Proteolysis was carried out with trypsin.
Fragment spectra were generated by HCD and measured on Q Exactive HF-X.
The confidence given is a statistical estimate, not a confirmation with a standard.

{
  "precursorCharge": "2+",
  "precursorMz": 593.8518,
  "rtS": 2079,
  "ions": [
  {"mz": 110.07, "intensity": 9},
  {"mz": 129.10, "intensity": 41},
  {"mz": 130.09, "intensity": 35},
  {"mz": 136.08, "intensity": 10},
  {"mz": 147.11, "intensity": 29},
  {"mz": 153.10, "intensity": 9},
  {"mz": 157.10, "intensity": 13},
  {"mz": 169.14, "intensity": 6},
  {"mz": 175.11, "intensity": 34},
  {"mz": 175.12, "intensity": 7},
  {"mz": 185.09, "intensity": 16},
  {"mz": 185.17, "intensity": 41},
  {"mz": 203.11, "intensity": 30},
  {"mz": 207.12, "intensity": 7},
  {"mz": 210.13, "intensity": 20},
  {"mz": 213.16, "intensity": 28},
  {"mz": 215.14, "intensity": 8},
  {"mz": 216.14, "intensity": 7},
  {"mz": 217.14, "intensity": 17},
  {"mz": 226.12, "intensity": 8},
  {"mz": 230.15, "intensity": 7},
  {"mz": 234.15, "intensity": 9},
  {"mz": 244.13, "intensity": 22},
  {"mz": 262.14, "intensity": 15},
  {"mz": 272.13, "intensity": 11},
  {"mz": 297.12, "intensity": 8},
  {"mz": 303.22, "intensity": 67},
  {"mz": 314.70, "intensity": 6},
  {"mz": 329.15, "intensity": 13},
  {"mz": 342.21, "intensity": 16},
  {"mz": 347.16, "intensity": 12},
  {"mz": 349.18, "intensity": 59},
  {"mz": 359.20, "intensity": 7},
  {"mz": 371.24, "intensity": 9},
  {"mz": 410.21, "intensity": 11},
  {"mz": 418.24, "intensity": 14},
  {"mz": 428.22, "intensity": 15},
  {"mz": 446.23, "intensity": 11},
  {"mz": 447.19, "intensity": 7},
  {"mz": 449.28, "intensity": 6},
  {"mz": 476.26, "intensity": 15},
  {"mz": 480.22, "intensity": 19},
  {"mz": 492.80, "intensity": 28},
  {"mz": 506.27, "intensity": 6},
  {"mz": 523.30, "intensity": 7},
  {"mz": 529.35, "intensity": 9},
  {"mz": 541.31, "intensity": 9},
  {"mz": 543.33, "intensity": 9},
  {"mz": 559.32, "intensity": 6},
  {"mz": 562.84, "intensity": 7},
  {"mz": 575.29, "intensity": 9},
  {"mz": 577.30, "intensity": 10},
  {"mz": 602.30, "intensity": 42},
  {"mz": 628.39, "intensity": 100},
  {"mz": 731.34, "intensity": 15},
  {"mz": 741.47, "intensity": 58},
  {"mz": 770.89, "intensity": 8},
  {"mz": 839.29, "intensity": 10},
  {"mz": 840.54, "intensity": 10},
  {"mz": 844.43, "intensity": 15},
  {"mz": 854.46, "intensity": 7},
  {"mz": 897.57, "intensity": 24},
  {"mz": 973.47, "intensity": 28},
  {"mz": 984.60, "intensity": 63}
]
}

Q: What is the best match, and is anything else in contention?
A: {"TTSGVLPLDKR": "99%"}

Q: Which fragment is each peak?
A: int(GV-CO) (129.10), int(GV) (157.10), a2 (175.11), y1 (175.12), b2-H2O (185.09), b2 (203.11), int(DK-CO) (216.14), int(DK) (244.13), a3 (262.14), b3-H2O (272.13), y2 (303.22), y5++ (314.70), b4-H2O (329.15), b4 (347.16), y6++ (371.24), a5 (418.24), b5-H2O (428.22), b5 (446.23), y8++ (449.28), y9++ (492.80), b6-H2O (541.31), y10++ (543.33), b6 (559.32), y5 (628.39), y6 (741.47), y7 (840.54), y8 (897.57), y9 (984.60)
Probable second peptide in the scan: IVEIEPSENR, 2+, precursor 593.32. Ions: b2 (213.16), b3 (342.21), y5 (602.30), y6 (731.34), y7 (844.43), y8 (973.47)